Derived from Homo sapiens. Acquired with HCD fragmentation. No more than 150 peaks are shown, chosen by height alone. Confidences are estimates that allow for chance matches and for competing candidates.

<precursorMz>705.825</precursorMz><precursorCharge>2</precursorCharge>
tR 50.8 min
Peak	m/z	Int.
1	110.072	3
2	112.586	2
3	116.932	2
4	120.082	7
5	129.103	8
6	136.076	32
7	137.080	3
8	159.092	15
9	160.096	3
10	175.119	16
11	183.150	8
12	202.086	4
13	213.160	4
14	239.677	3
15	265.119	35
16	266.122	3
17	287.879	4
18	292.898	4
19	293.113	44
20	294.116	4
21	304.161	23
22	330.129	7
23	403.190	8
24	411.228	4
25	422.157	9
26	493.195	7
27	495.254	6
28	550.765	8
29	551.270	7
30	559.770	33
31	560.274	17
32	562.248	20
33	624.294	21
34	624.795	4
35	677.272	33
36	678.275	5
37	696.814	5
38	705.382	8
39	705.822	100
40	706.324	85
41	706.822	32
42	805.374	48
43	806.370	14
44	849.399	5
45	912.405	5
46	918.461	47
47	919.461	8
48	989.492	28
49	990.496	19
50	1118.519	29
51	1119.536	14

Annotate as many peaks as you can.
705.822 [parent^2], 706.324 [parent^2 M+1], 805.374 [y6], 918.461 [y7], 293.113 [b2], 265.119 [a2], 677.272 [y5], 559.770 [y9^2], 706.822 [parent^2 M+2], 136.076 [imm(Y)], 1118.519 [y9], 989.492 [y8], 304.161 [y2], 624.294 [y10^2], 562.248 [y4], 990.496 [y8 M+1], 560.274 [y9^2 M+1], 175.119 [y1], 806.370 [y6 M+1], 422.157 [b3], 919.461 [y7 M+1], 550.765 [y9-18^2], 403.190 [y6^2], 330.129 [int(EEA)], 551.270 [y9-18^2 M+1], 493.195 [b4], 495.254 [y8^2], 678.275 [y5 M+1], 849.399 [b7], 696.814 [parent-18^2], 294.116 [b2 M+1], 624.795 [y10^2 M+1], 266.122 [a2 M+1], 137.080 [imm(Y) M+1]

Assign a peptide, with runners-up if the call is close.
YEEALKDEEER
Estimated confidence: secure
Lower-ranked matches: none found